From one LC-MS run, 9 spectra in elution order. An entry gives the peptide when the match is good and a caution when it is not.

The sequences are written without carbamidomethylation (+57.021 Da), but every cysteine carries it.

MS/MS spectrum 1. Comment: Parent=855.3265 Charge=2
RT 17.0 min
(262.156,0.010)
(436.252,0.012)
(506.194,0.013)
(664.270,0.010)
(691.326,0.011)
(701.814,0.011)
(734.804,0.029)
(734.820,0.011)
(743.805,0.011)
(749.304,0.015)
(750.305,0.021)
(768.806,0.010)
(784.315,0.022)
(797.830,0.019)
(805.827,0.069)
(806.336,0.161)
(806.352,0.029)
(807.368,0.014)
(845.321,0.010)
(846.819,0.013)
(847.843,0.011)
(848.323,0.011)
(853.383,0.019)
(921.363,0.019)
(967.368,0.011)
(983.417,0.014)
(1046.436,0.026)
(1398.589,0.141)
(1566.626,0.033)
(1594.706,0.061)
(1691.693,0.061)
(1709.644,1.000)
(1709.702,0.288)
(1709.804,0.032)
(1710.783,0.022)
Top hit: SGS(+79.97)PGSSSYEHYESR (0.40) / S(+79.97)GSPGSSSYEHYESR (0.20)
Positional isomers that this scan does not fully resolve.
Measured neutral mass: 1708.638 Da
Fragment assignments for the first candidate:
(262.156,0.010) <?>
(436.252,0.012) <?>
(506.194,0.013) <?>
(664.270,0.010) <?>
(691.326,0.011) <y5>
(701.814,0.011) <?>
(734.804,0.029) <?>
(734.820,0.011) <?>
(743.805,0.011) <?>
(749.304,0.015) <?>
(750.305,0.021) <?>
(768.806,0.010) <?>
(784.315,0.022) <?>
(797.830,0.019) <?>
(805.827,0.069) <?>
(806.336,0.161) <prec-H3PO4 2+>
(806.352,0.029) <?>
(807.368,0.014) <?>
(845.321,0.010) <?>
(846.819,0.013) <prec-NH3 2+>
(847.843,0.011) <?>
(848.323,0.011) <?>
(853.383,0.019) <?>
(921.363,0.019) <b10-H3PO4>
(967.368,0.011) <?>
(983.417,0.014) <y7>
(1046.436,0.026) <?>
(1398.589,0.141) <y12>
(1566.626,0.033) <?>
(1594.706,0.061) <?>
(1691.693,0.061) <?>
(1709.644,1.000) <prec>
(1709.702,0.288) <?>
(1709.804,0.032) <?>
(1710.783,0.022) <?>

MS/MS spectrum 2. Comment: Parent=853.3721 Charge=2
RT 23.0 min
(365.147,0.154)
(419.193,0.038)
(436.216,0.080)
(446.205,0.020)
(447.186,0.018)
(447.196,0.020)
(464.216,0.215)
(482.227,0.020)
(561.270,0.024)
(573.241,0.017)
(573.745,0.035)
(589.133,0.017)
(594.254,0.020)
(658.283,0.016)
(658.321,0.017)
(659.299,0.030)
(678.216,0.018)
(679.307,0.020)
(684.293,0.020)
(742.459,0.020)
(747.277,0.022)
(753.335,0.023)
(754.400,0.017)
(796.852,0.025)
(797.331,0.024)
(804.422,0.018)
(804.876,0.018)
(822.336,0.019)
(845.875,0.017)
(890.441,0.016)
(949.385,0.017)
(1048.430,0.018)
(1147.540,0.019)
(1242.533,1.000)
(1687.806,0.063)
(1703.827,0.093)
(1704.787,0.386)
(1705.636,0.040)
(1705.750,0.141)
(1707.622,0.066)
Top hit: SNYVPPPETY(+79.97)TTEK (0.85)
Modified residues: phosphorylation on Y10
Mass error: +0.7 ppm
Protein match: UPF0690 protein C1orf52 (C1orf52, Q8N6N3)
Location: 102-115
Organism: Homo sapiens
Measured neutral mass: 1704.730 Da
Fragment assignments:
(365.147,0.154) <b3>
(419.193,0.038) <?>
(436.216,0.080) <?>
(446.205,0.020) <b4-H2O>
(447.186,0.018) <b4-NH3>
(447.196,0.020) <?>
(464.216,0.215) <b4>
(482.227,0.020) <?>
(561.270,0.024) <b5>
(573.241,0.017) <y9 2+>
(573.745,0.035) <?>
(589.133,0.017) <?>
(594.254,0.020) <?>
(658.283,0.016) <?>
(658.321,0.017) <b6>
(659.299,0.030) <?>
(678.216,0.018) <?>
(679.307,0.020) <?>
(684.293,0.020) <?>
(742.459,0.020) <?>
(747.277,0.022) <?>
(753.335,0.023) <?>
(754.400,0.017) <?>
(796.852,0.025) <?>
(797.331,0.024) <?>
(804.422,0.018) <?>
(804.876,0.018) <?>
(822.336,0.019) <y6>
(845.875,0.017) <?>
(890.441,0.016) <?>
(949.385,0.017) <?>
(1048.430,0.018) <y8>
(1147.540,0.019) <?>
(1242.533,1.000) <y10>
(1687.806,0.063) <?>
(1703.827,0.093) <?>
(1704.787,0.386) <?>
(1705.636,0.040) <?>
(1705.750,0.141) <prec>
(1707.622,0.066) <?>

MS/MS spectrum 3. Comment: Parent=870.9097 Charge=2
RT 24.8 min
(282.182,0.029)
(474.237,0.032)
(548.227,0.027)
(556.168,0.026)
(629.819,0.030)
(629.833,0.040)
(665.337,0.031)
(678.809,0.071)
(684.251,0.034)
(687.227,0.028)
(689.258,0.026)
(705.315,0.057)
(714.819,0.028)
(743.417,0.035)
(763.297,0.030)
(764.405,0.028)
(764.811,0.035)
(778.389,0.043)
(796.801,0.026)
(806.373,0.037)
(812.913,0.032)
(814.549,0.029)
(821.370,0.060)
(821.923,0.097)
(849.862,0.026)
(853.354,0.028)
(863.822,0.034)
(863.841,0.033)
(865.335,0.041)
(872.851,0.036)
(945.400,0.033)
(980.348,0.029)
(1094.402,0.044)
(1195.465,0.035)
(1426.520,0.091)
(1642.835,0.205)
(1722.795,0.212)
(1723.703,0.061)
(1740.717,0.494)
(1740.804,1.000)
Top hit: EALAPNSLS(+79.97)PSPQGHR (0.80) / EALAPNS(+79.97)LSPSPQGHR (0.05)
Positional isomers that this scan does not fully resolve.
Protein match: Phosphatidylinositol 4,5-bisphosphate 5-phosphatase A (INPP5J, Q15735)
Location: 982-997
Organism: Homo sapiens
Measured neutral mass: 1739.805 Da
Fragment assignments for the first candidate:
(282.182,0.029) <?>
(474.237,0.032) <?>
(548.227,0.027) <?>
(556.168,0.026) <?>
(629.819,0.030) <y12-H3PO4 2+>
(629.833,0.040) <?>
(665.337,0.031) <b7-H2O>
(678.809,0.071) <y12 2+>
(684.251,0.034) <?>
(687.227,0.028) <?>
(689.258,0.026) <?>
(705.315,0.057) <y13-H2O 2+>
(714.819,0.028) <?>
(743.417,0.035) <?>
(763.297,0.030) <?>
(764.405,0.028) <?>
(764.811,0.035) <?>
(778.389,0.043) <y7>
(796.801,0.026) <?>
(806.373,0.037) <y15 2+>
(812.913,0.032) <?>
(814.549,0.029) <?>
(821.370,0.060) <?>
(821.923,0.097) <prec-H3PO4 2+>
(849.862,0.026) <?>
(853.354,0.028) <?>
(863.822,0.034) <?>
(863.841,0.033) <?>
(865.335,0.041) <?>
(872.851,0.036) <?>
(945.400,0.033) <y8>
(980.348,0.029) <?>
(1094.402,0.044) <?>
(1195.465,0.035) <?>
(1426.520,0.091) <?>
(1642.835,0.205) <?>
(1722.795,0.212) <?>
(1723.703,0.061) <?>
(1740.717,0.494) <?>
(1740.804,1.000) <prec>

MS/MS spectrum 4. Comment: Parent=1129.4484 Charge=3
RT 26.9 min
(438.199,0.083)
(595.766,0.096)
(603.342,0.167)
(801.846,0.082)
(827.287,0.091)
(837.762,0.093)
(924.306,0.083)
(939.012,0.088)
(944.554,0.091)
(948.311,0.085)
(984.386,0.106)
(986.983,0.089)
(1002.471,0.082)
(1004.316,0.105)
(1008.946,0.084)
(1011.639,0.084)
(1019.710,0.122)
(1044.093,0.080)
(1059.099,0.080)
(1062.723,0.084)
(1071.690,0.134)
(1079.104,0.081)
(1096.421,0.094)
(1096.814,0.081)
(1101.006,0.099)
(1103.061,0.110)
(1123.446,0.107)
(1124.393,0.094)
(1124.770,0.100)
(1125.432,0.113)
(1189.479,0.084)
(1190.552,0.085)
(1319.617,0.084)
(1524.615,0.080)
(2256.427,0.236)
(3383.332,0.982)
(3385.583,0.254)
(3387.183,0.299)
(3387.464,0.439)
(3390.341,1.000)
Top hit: ESDSDSEGPIQYRDEEDEDES(+79.97)YQSALANK (0.20) / ESDSDSEGPIQYRDEEDEDESY(+79.97)QSALANK (0.10) / ESDSDSEGPIQY(+79.97)RDEEDEDESYQSALANK (0.10) / ESDSDS(+79.97)EGPIQYRDEEDEDESYQSALANK (0.05)
Positional isomers that this scan does not fully resolve.
Measured neutral mass: 3385.323 Da
Fragment assignments for the first candidate:
(438.199,0.083) <?>
(595.766,0.096) <y10 2+>
(603.342,0.167) <y6>
(801.846,0.082) <?>
(827.287,0.091) <?>
(837.762,0.093) <?>
(924.306,0.083) <?>
(939.012,0.088) <?>
(944.554,0.091) <?>
(948.311,0.085) <?>
(984.386,0.106) <?>
(986.983,0.089) <?>
(1002.471,0.082) <?>
(1004.316,0.105) <?>
(1008.946,0.084) <?>
(1011.639,0.084) <?>
(1019.710,0.122) <?>
(1044.093,0.080) <?>
(1059.099,0.080) <?>
(1062.723,0.084) <?>
(1071.690,0.134) <?>
(1079.104,0.081) <?>
(1096.421,0.094) <?>
(1096.814,0.081) <?>
(1101.006,0.099) <?>
(1103.061,0.110) <?>
(1123.446,0.107) <prec-H2O 3+>
(1124.393,0.094) <?>
(1124.770,0.100) <?>
(1125.432,0.113) <?>
(1189.479,0.084) <?>
(1190.552,0.085) <?>
(1319.617,0.084) <?>
(1524.615,0.080) <?>
(2256.427,0.236) <?>
(3383.332,0.982) <?>
(3385.583,0.254) <?>
(3387.183,0.299) <?>
(3387.464,0.439) <?>
(3390.341,1.000) <?>

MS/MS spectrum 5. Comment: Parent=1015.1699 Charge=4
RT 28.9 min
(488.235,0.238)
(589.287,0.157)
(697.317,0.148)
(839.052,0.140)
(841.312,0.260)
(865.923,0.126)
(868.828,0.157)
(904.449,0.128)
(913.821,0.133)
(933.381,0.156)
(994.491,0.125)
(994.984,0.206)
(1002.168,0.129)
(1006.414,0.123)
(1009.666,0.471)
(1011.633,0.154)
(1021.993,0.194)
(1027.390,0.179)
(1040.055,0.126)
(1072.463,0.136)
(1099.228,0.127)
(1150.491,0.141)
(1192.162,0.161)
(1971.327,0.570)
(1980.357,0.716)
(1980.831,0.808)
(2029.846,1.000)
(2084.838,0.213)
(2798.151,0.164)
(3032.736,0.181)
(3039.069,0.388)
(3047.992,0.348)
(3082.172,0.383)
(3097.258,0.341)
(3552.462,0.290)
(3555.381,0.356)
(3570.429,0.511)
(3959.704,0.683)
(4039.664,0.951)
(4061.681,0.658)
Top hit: KDDENIPMETEETHLEETTESQQNGEEGTS(+79.97)TPEDK (0.30) / KDDENIPMETEETHLEETTESQQNGEEGT(+79.97)STPEDK (0.25)
Positional isomers that this scan does not fully resolve.
Measured neutral mass: 4056.650 Da
Fragment assignments for the first candidate:
(488.235,0.238) <y4>
(589.287,0.157) <y5>
(697.317,0.148) <b6-H2O>
(839.052,0.140) <?>
(841.312,0.260) <?>
(865.923,0.126) <?>
(868.828,0.157) <?>
(904.449,0.128) <?>
(913.821,0.133) <?>
(933.381,0.156) <?>
(994.491,0.125) <?>
(994.984,0.206) <?>
(1002.168,0.129) <?>
(1006.414,0.123) <?>
(1009.666,0.471) <?>
(1011.633,0.154) <?>
(1021.993,0.194) <?>
(1027.390,0.179) <?>
(1040.055,0.126) <?>
(1072.463,0.136) <b9>
(1099.228,0.127) <?>
(1150.491,0.141) <?>
(1192.162,0.161) <?>
(1971.327,0.570) <?>
(1980.357,0.716) <?>
(1980.831,0.808) <?>
(2029.846,1.000) <?>
(2084.838,0.213) <?>
(2798.151,0.164) <?>
(3032.736,0.181) <?>
(3039.069,0.388) <?>
(3047.992,0.348) <?>
(3082.172,0.383) <?>
(3097.258,0.341) <y27-H2O>
(3552.462,0.290) <b31-H2O>
(3555.381,0.356) <?>
(3570.429,0.511) <b31>
(3959.704,0.683) <?>
(4039.664,0.951) <?>
(4061.681,0.658) <?>

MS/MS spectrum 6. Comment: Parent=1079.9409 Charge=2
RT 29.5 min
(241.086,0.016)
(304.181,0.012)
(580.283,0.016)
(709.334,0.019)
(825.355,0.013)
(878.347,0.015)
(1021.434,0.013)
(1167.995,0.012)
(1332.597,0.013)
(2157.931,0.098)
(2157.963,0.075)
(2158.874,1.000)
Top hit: RFPTDY(+79.97)ASTSEDEFGSNR (0.30) / RFPTDYASTS(+79.97)EDEFGSNR (0.10) / RFPTDYAS(+79.97)TSEDEFGSNR (0.10) / RFPT(+79.97)DYASTSEDEFGSNR (0.05)
Positional isomers that this scan does not fully resolve.
Measured neutral mass: 2157.867 Da
Fragment assignments for the first candidate:
(241.086,0.016) <?>
(304.181,0.012) <b2>
(580.283,0.016) <y5>
(709.334,0.019) <y6>
(825.355,0.013) <?>
(878.347,0.015) <?>
(1021.434,0.013) <?>
(1167.995,0.012) <?>
(1332.597,0.013) <?>
(2157.931,0.098) <?>
(2157.963,0.075) <?>
(2158.874,1.000) <prec>

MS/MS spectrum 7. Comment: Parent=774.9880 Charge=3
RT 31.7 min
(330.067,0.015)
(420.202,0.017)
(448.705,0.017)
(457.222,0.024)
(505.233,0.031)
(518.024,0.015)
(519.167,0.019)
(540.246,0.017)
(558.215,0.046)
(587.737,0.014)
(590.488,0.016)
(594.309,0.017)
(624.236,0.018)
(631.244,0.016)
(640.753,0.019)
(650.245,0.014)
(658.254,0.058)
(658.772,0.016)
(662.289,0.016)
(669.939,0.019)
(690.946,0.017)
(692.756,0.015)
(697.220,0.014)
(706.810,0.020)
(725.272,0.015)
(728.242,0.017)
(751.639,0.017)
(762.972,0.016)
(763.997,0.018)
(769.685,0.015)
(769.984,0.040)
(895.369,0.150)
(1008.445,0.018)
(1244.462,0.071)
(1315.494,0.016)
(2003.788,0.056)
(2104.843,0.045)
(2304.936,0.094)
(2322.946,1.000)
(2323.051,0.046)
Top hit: AFTHTAQY(+79.97)DEAISDY(+79.97)FRK (0.85)
Modified residues: phosphorylation on Y8 and phosphorylation on Y15
Mass error: +1.1 ppm
Protein match: Bifunctional purine biosynthesis protein ATIC (ATIC, P31939)
Location: 178-195
Organism: Homo sapiens
Measured neutral mass: 2321.942 Da
Fragment assignments:
(330.067,0.015) <?>
(420.202,0.017) <?>
(448.705,0.017) <?>
(457.222,0.024) <b4>
(505.233,0.031) <?>
(518.024,0.015) <?>
(519.167,0.019) <?>
(540.246,0.017) <y8 2+>
(558.215,0.046) <b9 2+>
(587.737,0.014) <?>
(590.488,0.016) <?>
(594.309,0.017) <?>
(624.236,0.018) <?>
(631.244,0.016) <?>
(640.753,0.019) <?>
(650.245,0.014) <?>
(658.254,0.058) <b11 2+>
(658.772,0.016) <?>
(662.289,0.016) <y10 2+>
(669.939,0.019) <?>
(690.946,0.017) <?>
(692.756,0.015) <?>
(697.220,0.014) <?>
(706.810,0.020) <?>
(725.272,0.015) <?>
(728.242,0.017) <?>
(751.639,0.017) <?>
(762.972,0.016) <?>
(763.997,0.018) <?>
(769.685,0.015) <?>
(769.984,0.040) <?>
(895.369,0.150) <y6>
(1008.445,0.018) <y7>
(1244.462,0.071) <b10>
(1315.494,0.016) <b11>
(2003.788,0.056) <y15>
(2104.843,0.045) <y16>
(2304.936,0.094) <?>
(2322.946,1.000) <prec>
(2323.051,0.046) <?>

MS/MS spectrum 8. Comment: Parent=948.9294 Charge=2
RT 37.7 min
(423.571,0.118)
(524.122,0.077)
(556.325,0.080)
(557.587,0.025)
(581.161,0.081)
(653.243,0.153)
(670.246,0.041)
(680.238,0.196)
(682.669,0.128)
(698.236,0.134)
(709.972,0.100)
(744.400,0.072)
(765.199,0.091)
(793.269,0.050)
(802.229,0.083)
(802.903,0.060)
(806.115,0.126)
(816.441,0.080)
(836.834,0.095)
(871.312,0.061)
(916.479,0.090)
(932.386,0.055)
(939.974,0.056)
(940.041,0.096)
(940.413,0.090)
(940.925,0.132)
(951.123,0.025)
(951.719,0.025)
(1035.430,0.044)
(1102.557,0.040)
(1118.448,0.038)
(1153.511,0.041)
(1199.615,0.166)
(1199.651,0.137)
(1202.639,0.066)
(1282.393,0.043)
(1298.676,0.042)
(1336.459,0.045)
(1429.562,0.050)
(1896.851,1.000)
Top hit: EPEY(+79.97)VPWTATSGPGGIR (0.90)
Modified residues: phosphorylation on Y4
Mass error: -0.7 ppm
Protein match: Nuclear pore complex protein Nup133 (NUP133, Q8WUM0)
Location: 759-775
Organism: Homo sapiens
Measured neutral mass: 1895.844 Da
Fragment assignments:
(423.571,0.118) <?>
(524.122,0.077) <?>
(556.325,0.080) <y6>
(557.587,0.025) <?>
(581.161,0.081) <b4-H2O>
(653.243,0.153) <?>
(670.246,0.041) <a5>
(680.238,0.196) <b5-H2O>
(682.669,0.128) <?>
(698.236,0.134) <b5>
(709.972,0.100) <?>
(744.400,0.072) <y8>
(765.199,0.091) <?>
(793.269,0.050) <?>
(802.229,0.083) <?>
(802.903,0.060) <?>
(806.115,0.126) <?>
(816.441,0.080) <?>
(836.834,0.095) <?>
(871.312,0.061) <?>
(916.479,0.090) <y10>
(932.386,0.055) <?>
(939.974,0.056) <?>
(940.041,0.096) <?>
(940.413,0.090) <prec-NH3 2+>
(940.925,0.132) <?>
(951.123,0.025) <?>
(951.719,0.025) <?>
(1035.430,0.044) <?>
(1102.557,0.040) <y11>
(1118.448,0.038) <?>
(1153.511,0.041) <?>
(1199.615,0.166) <y12>
(1199.651,0.137) <?>
(1202.639,0.066) <?>
(1282.393,0.043) <?>
(1298.676,0.042) <y13>
(1336.459,0.045) <?>
(1429.562,0.050) <?>
(1896.851,1.000) <prec>

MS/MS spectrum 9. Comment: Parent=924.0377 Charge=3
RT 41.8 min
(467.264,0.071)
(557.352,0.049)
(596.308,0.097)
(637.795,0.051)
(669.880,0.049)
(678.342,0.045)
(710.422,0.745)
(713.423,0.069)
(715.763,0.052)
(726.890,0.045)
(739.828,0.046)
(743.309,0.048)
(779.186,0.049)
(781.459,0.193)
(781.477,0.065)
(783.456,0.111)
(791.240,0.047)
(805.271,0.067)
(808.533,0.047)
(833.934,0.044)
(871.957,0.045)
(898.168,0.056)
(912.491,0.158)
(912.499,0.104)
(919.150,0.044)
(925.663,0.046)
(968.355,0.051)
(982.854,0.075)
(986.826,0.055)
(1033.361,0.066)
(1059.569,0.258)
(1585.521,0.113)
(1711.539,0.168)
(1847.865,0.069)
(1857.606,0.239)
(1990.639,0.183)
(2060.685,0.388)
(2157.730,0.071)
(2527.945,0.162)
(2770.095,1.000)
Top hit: EDDSKDNDSESDY(+79.97)MFMAPGAGAIPK (0.50)
Measured neutral mass: 2769.091 Da
Fragment assignments:
(467.264,0.071) <PGAGAI internal>
(557.352,0.049) <?>
(596.308,0.097) <?>
(637.795,0.051) <?>
(669.880,0.049) <?>
(678.342,0.045) <?>
(710.422,0.745) <y8>
(713.423,0.069) <?>
(715.763,0.052) <?>
(726.890,0.045) <?>
(739.828,0.046) <?>
(743.309,0.048) <?>
(779.186,0.049) <?>
(781.459,0.193) <y9>
(781.477,0.065) <?>
(783.456,0.111) <?>
(791.240,0.047) <?>
(805.271,0.067) <?>
(808.533,0.047) <?>
(833.934,0.044) <?>
(871.957,0.045) <?>
(898.168,0.056) <?>
(912.491,0.158) <?>
(912.499,0.104) <y10>
(919.150,0.044) <?>
(925.663,0.046) <?>
(968.355,0.051) <?>
(982.854,0.075) <?>
(986.826,0.055) <?>
(1033.361,0.066) <?>
(1059.569,0.258) <y11>
(1585.521,0.113) <?>
(1711.539,0.168) <b14>
(1847.865,0.069) <?>
(1857.606,0.239) <?>
(1990.639,0.183) <?>
(2060.685,0.388) <b17>
(2157.730,0.071) <b18>
(2527.945,0.162) <?>
(2770.095,1.000) <prec>

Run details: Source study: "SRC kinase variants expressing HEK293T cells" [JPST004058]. Organism(s): Homo sapiens. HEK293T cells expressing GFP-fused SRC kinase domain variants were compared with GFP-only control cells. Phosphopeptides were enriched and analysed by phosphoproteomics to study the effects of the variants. Experimental condition: strain: HEK293T; material: cell lysate; extract: TiO2 phosphopeptide enrichment. Digested with trypsin.